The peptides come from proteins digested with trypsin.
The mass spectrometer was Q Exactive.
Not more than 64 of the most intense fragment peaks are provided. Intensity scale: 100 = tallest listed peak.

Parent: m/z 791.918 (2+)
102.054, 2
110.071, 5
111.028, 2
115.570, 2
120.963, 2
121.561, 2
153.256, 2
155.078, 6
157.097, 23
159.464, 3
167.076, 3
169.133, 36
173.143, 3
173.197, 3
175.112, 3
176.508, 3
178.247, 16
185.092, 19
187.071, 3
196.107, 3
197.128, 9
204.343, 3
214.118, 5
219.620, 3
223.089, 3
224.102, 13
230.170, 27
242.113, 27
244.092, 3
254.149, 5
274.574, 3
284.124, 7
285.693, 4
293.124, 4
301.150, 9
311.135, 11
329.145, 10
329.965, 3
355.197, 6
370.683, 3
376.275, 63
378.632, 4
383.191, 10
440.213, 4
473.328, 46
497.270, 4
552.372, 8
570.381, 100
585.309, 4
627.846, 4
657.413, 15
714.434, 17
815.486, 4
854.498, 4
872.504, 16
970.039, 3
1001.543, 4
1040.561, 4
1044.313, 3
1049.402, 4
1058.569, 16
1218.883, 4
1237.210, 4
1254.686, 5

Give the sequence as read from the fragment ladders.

Neutral precursor mass: 1581.821 Da, from m/z 791.918 at charge 2+.

y ladder (C-terminus first), start = water + proton (19.018):
y1 376.275: +357.257 = K(+229.16)
y2 473.328: +97.053 = P
y3 570.381: +97.053 = P
y4 657.413: +87.032 = S
y5 714.434: +57.021 = G
y6 815.486: +101.052 = T
y7 872.504: +57.018 = G
y8 1001.543: +129.039 = E
y9 1058.569: +57.026 = G
y11 1254.686: +196.117 = a gap that may be P + V (this step gives no order)
Step from the final y ion to the whole peptide (MH+): 328.14 = residues not identified by this step

b ions: N-terminus first, starting mass one proton (1.007):
b2 185.092: +184.085 = a gap that may be P + S (this step gives no order)
b3 242.113: +57.021 = G
b4 329.145: +87.032 = S

The steps fix [184.085]GS[196.117]GEGTGSPPK(+229.16), where a mass stands for residues that they leave open.

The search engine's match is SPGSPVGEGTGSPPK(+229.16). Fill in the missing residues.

- SP: calculated 184.085, observed 184.085
- PV: calculated 196.121, observed 196.117
Whole peptide: calculated 1581.820 Da, measured 1581.821.

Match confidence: 99%
Labelled peaks: immonium E (102.054), a2 (157.097), internal PV-CO (169.133), b2 (185.092), internal GE (187.071), internal PV (197.128), a3 (214.118), b3-H2O (224.102), intact tag (230.170), b3 (242.113), internal GEG (244.092), internal PVG (254.149), a4 (301.150), b4-H2O (311.135), b4 (329.145), y1 (376.275), internal PVGE (383.191), internal PVGEG (440.213), y2 (473.328), y3-H2O (552.372), y3 (570.381), y11 2+ (627.846), y4 (657.413), y5 (714.434), y6 (815.486), y7-H2O (854.498), y7 (872.504), y8 (1001.543), y9-H2O (1040.561), y9 (1058.569), y11 (1254.686)